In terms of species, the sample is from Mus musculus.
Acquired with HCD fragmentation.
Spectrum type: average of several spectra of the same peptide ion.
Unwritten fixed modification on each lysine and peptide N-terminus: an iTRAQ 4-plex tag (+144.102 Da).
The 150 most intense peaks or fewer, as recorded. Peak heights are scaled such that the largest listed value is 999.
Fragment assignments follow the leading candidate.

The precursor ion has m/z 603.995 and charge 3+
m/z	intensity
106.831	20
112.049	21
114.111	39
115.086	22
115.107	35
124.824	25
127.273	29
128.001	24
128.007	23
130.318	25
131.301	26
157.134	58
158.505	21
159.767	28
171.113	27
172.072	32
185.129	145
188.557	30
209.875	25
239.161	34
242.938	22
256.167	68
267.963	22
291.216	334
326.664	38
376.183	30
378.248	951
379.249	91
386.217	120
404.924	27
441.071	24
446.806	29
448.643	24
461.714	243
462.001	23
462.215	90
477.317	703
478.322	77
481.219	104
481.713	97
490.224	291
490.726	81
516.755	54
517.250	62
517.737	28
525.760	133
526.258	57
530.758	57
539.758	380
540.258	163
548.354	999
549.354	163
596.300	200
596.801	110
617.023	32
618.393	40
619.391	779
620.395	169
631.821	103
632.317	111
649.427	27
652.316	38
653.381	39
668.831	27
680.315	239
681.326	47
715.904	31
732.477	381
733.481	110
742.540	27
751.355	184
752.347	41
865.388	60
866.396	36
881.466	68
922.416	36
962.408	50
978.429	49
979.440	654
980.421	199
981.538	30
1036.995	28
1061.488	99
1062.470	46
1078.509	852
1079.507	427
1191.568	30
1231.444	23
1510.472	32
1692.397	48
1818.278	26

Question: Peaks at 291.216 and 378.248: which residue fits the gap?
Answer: For a gap of 87.032, the match is serine (S), with residue mass 87.032.

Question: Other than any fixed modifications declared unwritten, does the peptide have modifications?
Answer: The answer is yes: phosphorylation on S3.

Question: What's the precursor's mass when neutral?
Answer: The calculation (m/z − 1.00728) × 3 returns 1808.963 Da.

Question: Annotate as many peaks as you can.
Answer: 548.354: y4; 378.248: y2; 1078.509: b10; 619.391: y5; 477.317: y3; 979.440: b9; 1079.507: b10 isotope; 732.477: y6; 291.216: y1; 680.315: b5; 751.355: b6; 620.395: y5 isotope; 549.354: y4 isotope; 185.129: internal LA; 386.217: b3-H3PO4; 733.481: y6 isotope; 1061.488: b10-NH3; 379.249: y2 isotope; 478.322: y3 isotope; 881.466: b9-H3PO4; 256.167: internal LAA; 865.388: b7; 157.134: internal LA-CO; 962.408: b9-NH3; 681.326: b5 isotope; 752.347: b6 isotope; 114.111: reporter; 653.381: b6-H3PO4; 652.316: a5; 922.416: b8; 866.396: b7 isotope; 115.107: reporter; 239.161: y3^2; 172.072: internal NG; 171.113: internal VA

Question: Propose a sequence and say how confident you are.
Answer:
  ATS[+79.9663]PVANGGVLAAVSK	very likely
  AT[+79.9663]SPVANGGVLAAVSK	long shot

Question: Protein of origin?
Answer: Protein KTI12 homolog (Kti12, Q9D1R2), residues 155 to 170.

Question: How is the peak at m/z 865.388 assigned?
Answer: m/z 865.388 is identified as b7, representing the first 7 residues (ATSPVAN), charge 1+.

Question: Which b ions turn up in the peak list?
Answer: b5, b6, b7, b8, b9 and b10.